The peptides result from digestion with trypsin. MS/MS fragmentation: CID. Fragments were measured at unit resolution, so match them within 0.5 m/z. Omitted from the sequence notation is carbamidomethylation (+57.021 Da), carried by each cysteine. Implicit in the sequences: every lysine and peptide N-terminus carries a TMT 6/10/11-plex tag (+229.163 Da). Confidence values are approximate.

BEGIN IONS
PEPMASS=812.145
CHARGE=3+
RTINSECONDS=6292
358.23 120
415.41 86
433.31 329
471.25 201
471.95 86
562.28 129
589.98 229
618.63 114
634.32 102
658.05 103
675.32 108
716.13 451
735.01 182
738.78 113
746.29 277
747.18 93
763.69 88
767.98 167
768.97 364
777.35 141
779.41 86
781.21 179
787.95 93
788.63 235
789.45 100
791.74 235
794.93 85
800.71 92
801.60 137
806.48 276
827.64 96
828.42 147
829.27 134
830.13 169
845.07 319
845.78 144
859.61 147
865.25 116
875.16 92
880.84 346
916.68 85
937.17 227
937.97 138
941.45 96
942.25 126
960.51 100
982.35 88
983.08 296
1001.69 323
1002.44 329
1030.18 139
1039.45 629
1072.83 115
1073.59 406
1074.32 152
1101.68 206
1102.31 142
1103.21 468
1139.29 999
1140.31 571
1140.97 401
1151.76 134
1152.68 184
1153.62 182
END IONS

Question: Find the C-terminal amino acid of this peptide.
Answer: Residue: lysine (K).

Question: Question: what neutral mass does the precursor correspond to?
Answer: Applying (m/z − 1.00728) × 3 yields 2433.413 Da.

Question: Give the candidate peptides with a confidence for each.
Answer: QLYFLQRPSNVIAIEGK
Match confidence: almost certain, 99%
Runners-up: none found

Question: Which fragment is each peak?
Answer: 433.31 = y2+ +GK, 562.28 = y3+ +E, 675.32 = y4+ +I, 746.29 = y5+ +A, 859.61 = y6+ +I, 827.64 = y13++, 1039.45 = y16++ +LYF, 471.25 = b2+ +QL, 634.32 = b3+ +Y, 781.21 = b4+ +F, 589.98 = b7++ +LQR, 738.78 = b10++ +PSN, 788.63 = b11++ +V, 845.07 = b12++ +I, 880.84 = b13++ +A, 937.17 = b14++ +I, 1001.69 = b15++ +E, 358.23 = b1+ or y1-H2O+, 1030.18 = b16++ or y16-H2O++, 747.18 = y5+ iso1